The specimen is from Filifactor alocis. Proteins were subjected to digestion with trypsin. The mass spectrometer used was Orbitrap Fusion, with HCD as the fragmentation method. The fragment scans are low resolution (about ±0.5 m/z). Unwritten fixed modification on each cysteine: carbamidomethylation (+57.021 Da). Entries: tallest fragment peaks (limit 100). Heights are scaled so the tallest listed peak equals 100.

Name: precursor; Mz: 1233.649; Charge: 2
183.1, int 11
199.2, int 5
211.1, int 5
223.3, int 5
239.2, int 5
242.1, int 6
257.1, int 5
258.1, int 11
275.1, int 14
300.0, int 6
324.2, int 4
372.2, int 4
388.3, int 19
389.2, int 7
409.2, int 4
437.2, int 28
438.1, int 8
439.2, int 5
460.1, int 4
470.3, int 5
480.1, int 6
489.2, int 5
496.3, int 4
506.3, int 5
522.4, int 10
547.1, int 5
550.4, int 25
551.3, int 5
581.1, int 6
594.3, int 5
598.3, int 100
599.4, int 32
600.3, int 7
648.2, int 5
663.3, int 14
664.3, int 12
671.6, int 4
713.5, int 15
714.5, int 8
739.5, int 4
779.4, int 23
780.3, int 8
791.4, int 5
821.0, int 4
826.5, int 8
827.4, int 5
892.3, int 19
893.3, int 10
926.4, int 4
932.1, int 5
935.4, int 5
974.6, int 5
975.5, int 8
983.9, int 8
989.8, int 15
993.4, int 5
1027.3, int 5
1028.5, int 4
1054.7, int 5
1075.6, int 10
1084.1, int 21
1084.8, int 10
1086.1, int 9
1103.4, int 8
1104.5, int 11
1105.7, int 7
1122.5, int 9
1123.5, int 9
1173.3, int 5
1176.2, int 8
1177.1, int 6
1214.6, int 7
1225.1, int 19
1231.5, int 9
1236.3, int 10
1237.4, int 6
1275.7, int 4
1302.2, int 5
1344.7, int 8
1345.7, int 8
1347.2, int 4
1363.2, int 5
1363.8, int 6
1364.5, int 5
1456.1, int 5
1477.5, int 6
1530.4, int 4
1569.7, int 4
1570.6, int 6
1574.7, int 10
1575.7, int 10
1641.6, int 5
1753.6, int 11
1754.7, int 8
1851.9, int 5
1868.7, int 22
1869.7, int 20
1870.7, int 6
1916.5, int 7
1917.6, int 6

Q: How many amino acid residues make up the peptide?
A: Number of residues: 21.

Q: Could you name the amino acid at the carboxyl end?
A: Residue: lysine (K).

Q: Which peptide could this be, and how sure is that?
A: DAIHLNDITELQNYLDPILQK [0.99]

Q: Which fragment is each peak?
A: 257.1: y2-H2O, 258.1: y2-NH3, 275.1: y2, 300.0: b3, 388.3: y3, 389.2: y3 13C, 409.2: a4, 437.2: b4, 438.1: b4 13C, 522.4: a5, 550.4: b5, 551.3: b5 13C, 598.3: y5, 599.4: y5 13C, 713.5: y6, 714.5: y6 13C, 779.4: b7, 780.3: b7 13C, 826.5: y7, 827.4: y7 13C, 892.3: b8, 893.3: b8 13C, 975.5: b9-H2O, 989.8: y8, 993.4: b9, 1084.1: y18^2, 1103.4: y9, 1104.5: b10-H2O, 1105.7: b10-H2O 13C, 1122.5: b10, 1176.2: y20^2, 1214.6: y10-NH3, 1231.5: y10, 1344.7: y11, 1345.7: b12-H2O, 1363.8: b12, 1477.5: b13, 1574.7: y13, 1575.7: y13 13C, 1753.6: b15, 1754.7: b15 13C, 1851.9: b16-NH3, 1868.7: b16, 1869.7: b16 13C

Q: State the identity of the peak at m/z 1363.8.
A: For m/z 1363.8, the assignment is b12: the first 12 residues (DAIHLNDITELQ), charge 1+.

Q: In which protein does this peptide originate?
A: UDP-N-acetylmuramate--L-alanine ligase (murC, D6GSN4), residues 407 to 427.